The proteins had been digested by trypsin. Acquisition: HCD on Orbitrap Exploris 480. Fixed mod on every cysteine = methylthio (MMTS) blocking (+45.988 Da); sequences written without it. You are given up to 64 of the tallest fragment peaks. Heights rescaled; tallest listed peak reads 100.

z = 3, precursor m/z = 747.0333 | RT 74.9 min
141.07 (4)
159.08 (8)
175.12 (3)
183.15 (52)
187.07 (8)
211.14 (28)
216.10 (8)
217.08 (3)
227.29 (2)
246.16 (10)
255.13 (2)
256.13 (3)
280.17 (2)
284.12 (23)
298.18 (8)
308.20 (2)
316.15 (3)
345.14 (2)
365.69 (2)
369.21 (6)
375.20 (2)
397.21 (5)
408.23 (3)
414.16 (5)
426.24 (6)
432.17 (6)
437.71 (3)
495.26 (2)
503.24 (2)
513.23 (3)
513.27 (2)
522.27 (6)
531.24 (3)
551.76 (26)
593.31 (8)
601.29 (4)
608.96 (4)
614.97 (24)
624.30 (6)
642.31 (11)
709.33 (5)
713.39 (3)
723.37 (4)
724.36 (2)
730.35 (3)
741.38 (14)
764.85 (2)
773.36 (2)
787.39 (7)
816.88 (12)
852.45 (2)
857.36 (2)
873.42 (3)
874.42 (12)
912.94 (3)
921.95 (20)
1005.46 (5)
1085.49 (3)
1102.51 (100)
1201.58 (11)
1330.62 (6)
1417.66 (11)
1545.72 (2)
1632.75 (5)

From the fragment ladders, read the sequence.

The uncharged mass of the precursor at m/z 747.0333 (3+) is 2238.078 Da.

Take water plus a proton (19.018) as the start and read the y series from the C-terminus:
y1 175.12: +156.10 = R
y2 246.16: +71.04 = A
y3 375.20: +129.04 = E
y4 522.27: +147.07 = F
y5 593.31: +71.04 = A
y7 787.39: +194.08 = tentatively G + H, order unknown
y8 874.42: +87.03 = S
y9 1005.46: +131.04 = M
y10 1102.51: +97.05 = P
y11 1201.58: +99.07 = V
y12 1330.62: +129.04 = E
y13 1417.66: +87.04 = S
y14 1545.72: +128.06 = Q
y15 1632.75: +87.03 = S
From the final y ion to the whole peptide (MH+): 606.34 = residues not identified by this step

The b series goes from the N-terminus, and its starting value is a proton (1.007):
b? 187.07: +186.06 = tentatively W, or A + D, or E + G, order unknown
b? 284.12: +97.05 = P
b? 397.21: +113.09 = L/I

Given the precursor mass, the b ion at 397.21 and the y ion at 1632.75 break bonds that are 210.13 apart: tentatively L/I + P, order unknown

Partial sequence: [186.06 Da]PL[210.13 Da]SQSEVPMS[194.08 Da]AFEAR. L stands for leucine or isoleucine, which have the same mass.

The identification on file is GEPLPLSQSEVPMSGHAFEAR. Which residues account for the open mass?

- GE: calculated 186.064, observed 186.06
- PL: calculated 210.137, observed 210.13
- GH: calculated 194.080, observed 194.08
Its calculated mass is 2238.074 Da, and the precursor gives 2238.078.

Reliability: 0.99
Fragment assignments: {"a2": 159.08, "y1": 175.12, "int. PL-CO": 183.15, "b2": 187.07, "int. PL": 211.14, "int. SQ": 216.10, "int. SE": 217.08, "y2": 246.16, "a3": 256.13, "int. PLS-H2O": 280.17, "b3": 284.12, "int. PLS": 298.18, "int. PLP": 308.20, "int. SEV": 316.15, "int. QSE": 345.14, "y6²⁺": 365.69, "a4": 369.21, "y3": 375.20, "b4": 397.21, "int. PLSQ": 426.24, "int. SQSE": 432.17, "y8²⁺": 437.71, "int. PLSQS": 513.27, "y4": 522.27, "y10²⁺": 551.76, "y5": 593.31, "y11²⁺": 601.29, "int. PLSQSE": 642.31, "y13²⁺": 709.33, "y14-NH3²⁺": 764.85, "y14²⁺": 773.36, "y7": 787.39, "y15²⁺": 816.88, "y16²⁺": 873.42, "y8": 874.42, "y17-H2O²⁺": 912.94, "y17²⁺": 921.95, "y9": 1005.46, "y10-NH3": 1085.49, "y10": 1102.51, "y11": 1201.58, "y12": 1330.62, "y13": 1417.66, "y14": 1545.72, "y15": 1632.75}